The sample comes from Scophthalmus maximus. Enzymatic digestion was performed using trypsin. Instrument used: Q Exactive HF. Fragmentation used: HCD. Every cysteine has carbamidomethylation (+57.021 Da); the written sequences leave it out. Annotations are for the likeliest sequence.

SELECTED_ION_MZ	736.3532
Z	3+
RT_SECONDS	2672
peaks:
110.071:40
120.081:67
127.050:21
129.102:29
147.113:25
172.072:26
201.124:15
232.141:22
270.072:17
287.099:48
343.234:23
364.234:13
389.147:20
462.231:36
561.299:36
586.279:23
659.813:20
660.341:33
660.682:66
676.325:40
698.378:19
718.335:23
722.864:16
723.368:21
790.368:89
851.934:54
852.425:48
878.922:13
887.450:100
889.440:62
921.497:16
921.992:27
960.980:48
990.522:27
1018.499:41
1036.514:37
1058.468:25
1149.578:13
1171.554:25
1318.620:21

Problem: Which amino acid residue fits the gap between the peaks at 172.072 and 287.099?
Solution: The gap comes to 115.027. The residue that fits is aspartate (D), residue mass 115.027.

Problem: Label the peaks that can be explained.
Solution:
- y2 +GR, 232.141
- y4 +TE, 462.231
- y5 +V, 561.299
- y6 +D, 676.325
- y7 +N, 790.368
- y8 +V, 889.440
- y9 +F, 1036.514
- y15^2+, 851.934
- y16^2+ +A, 887.450
- y17^2+ +F, 960.980
- y18^2+ +D, 1018.499
- b2 +GN, 172.072
- b3 +D, 287.099
- b7, 718.335
- b10 +PQD, 1058.468
- b11 +L, 1171.554
- b11^2+, 586.279
- b12 +F, 1318.620
- b12^2+, 659.813
- b3-NH3, 270.072
- int VT, 201.124
- immonium F, 120.081

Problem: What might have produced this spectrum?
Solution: GNDFAGRPQDLFVNDVTEGR
Match confidence: 99%

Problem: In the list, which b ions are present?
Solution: b2, b3, b7, b10, b11 and b12.